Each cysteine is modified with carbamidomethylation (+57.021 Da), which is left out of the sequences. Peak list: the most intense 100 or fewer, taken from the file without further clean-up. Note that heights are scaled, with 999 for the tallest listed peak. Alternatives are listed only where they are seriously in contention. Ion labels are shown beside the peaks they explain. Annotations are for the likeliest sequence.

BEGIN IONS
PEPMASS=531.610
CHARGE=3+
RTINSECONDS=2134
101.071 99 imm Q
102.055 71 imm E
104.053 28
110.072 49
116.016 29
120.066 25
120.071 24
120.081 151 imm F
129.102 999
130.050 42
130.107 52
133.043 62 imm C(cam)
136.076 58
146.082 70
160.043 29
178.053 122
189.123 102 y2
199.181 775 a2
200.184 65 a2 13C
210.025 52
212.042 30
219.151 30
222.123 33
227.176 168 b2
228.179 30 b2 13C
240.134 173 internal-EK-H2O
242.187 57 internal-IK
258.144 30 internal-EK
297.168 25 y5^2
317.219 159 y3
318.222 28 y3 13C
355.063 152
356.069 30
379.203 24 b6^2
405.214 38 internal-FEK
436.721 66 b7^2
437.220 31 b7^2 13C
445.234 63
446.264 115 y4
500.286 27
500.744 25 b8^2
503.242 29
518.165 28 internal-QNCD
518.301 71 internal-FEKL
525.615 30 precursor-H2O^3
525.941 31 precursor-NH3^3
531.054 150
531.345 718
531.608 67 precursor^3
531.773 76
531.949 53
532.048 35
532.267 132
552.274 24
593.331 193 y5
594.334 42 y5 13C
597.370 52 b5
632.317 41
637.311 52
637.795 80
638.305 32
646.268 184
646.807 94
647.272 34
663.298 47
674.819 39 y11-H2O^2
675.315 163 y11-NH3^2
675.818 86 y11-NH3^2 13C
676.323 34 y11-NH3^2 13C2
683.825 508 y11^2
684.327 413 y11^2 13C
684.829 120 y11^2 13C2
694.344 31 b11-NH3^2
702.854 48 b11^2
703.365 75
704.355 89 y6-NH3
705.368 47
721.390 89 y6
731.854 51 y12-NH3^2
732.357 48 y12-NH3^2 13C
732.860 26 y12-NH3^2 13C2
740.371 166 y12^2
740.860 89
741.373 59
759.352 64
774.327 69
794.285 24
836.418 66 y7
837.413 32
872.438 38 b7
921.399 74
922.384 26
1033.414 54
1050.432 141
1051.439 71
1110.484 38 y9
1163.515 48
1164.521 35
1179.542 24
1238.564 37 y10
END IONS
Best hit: LIKQNCDQFEKLG
Confidence in the match: almost certain
Not ruled out: n/a
Modifications: only the fixed ones
Elemental formula: C69H113N19O22S
Bonds covered: 11 of 12
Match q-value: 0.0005
Source protein: Albumin (ALB, P02769)
Protein positions: 410-422
Organism: Bos taurus
Neutral mass: 1591.808 Da
Stretches of unproven order: L12-G13

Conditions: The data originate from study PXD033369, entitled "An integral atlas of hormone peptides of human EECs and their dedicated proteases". The biological material was derived from Homo sapiens. Sample details: genotype: wild type. Proteolytic digestion was not part of the sample preparation. These spectra were measured on Orbitrap Exploris 480.